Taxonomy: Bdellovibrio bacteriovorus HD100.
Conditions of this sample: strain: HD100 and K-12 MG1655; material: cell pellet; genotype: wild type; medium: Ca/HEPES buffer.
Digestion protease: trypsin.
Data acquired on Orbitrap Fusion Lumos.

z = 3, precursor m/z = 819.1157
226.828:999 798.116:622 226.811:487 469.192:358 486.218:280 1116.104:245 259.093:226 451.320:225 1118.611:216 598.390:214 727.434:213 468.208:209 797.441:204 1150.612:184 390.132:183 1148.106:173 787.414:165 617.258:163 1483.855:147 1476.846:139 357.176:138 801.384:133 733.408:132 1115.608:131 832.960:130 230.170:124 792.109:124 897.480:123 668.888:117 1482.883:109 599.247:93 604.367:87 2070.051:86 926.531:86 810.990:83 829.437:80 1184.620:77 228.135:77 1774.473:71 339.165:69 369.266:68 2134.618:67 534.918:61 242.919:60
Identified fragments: 451.320 = y1, 598.390 = y2, 727.434 = y3, 926.531 = y5, 1184.620 = y7, 369.266 = b1++, 829.437 = b9++
Candidate peptides:
- (tmtpro)-K(tmtpro)QTM(ox)SAEEQAEFK(tmtpro) (confidence 0.90)
Theoretical neutral mass: 2454.3246 Da
Protein: 3-methylcrotonoyl-CoA carboxylase beta subunit (mccB, Q6MHG5)
Position in protein: 466-478
Protein's organism: Bdellovibrio bacteriovorus
Measured neutral mass: 2454.325 Da
Stretches of unproven order: Q2-A6